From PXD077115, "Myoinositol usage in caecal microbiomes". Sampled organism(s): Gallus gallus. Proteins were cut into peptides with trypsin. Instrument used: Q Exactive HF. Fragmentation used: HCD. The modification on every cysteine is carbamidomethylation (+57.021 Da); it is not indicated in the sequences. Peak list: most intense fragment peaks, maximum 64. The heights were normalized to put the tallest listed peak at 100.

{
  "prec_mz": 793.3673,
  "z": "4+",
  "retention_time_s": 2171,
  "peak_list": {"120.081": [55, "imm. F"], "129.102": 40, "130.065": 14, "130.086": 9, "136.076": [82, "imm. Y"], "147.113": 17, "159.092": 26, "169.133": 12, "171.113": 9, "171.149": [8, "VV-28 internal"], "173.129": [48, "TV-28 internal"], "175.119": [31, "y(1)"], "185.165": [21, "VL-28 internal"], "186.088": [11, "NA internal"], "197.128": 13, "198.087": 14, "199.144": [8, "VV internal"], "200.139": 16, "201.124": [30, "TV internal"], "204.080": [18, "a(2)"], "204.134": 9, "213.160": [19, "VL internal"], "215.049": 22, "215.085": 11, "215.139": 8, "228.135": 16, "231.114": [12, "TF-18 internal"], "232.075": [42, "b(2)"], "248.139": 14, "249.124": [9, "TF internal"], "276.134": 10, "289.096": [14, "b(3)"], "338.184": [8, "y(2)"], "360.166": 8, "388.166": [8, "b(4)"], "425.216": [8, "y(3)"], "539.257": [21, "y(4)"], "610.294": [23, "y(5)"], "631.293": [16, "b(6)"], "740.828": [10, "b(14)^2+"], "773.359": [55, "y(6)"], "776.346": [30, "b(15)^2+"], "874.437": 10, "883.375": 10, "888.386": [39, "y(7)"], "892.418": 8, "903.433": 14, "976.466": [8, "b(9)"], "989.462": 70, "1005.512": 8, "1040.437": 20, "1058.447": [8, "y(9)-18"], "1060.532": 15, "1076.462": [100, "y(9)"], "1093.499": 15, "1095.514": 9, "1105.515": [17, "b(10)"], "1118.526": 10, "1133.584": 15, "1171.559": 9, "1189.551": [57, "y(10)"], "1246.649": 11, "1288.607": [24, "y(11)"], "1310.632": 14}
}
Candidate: ACGVSRPTFESSSNAMTVVLSTDYANSYR (near certain)
Modifications: only the fixed ones
Error: -1.4 ppm
Explained intensity: 63%
Cleavages seen: 18 of 28
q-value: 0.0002
Taxon: Gallus gallus